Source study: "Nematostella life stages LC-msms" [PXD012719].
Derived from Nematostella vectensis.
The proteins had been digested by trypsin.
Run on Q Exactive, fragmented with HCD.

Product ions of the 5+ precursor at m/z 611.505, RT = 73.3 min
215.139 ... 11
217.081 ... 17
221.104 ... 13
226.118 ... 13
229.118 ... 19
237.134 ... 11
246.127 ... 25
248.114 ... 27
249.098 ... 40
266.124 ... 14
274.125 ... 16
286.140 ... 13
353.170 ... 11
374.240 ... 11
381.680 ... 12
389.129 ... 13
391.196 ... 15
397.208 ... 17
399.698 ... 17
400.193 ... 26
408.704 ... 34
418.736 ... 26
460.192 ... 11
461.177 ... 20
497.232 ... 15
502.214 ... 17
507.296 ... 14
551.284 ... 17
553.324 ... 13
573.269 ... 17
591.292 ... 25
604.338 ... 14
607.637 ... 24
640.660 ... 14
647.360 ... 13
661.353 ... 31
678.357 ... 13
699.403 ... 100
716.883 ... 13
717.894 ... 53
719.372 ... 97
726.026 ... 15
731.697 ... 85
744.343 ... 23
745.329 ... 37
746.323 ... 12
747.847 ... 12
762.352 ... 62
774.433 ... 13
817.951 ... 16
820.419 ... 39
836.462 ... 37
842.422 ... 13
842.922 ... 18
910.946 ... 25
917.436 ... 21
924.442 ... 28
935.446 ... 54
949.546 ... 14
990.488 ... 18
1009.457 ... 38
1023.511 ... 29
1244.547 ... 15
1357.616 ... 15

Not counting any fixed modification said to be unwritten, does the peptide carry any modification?
Yes, report carbamidomethylation on C9 and carbamidomethylation on C13.

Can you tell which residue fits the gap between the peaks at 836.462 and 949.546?
A residue mass of 113.084, that of leucine or isoleucine (L/I), matches the observed gap of 113.084.

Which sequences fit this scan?
- QHPDLNGVC[Carbamidomethyl]IVHC[Carbamidomethyl]ETSTGVIHPVEAVGK - 0.99

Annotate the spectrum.
229.12 -> internal DL | 237.13 -> internal VH | 248.11 -> b2-H2O | 249.10 -> b2-NH3 | 266.12 -> b2 | 353.17 -> b6²⁺ | 374.24 -> y4 | 381.68 -> b7²⁺ | 397.21 -> internal PVEA | 418.74 -> y8²⁺ | 460.19 -> b4-H2O | 461.18 -> b4-NH3 | 497.23 -> internal PDLNG | 553.32 -> y11²⁺ | 591.29 -> b5 | 607.64 -> y17³⁺ | 640.66 -> y18³⁺ | 647.36 -> y13²⁺ | 678.36 -> y19³⁺ | 699.40 -> y7 | 731.70 -> y20³⁺ | 744.34 -> b7-H2O | 745.33 -> b7-NH3 | 762.35 -> b7 | 836.46 -> y8 | 842.42 -> y16²⁺ | 842.92 -> y16²⁺ isotope | 910.95 -> y17²⁺ | 949.55 -> y9

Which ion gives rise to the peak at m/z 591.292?
The peak at m/z 591.292 is b5: the first 5 residues (QHPDL), charge 1+.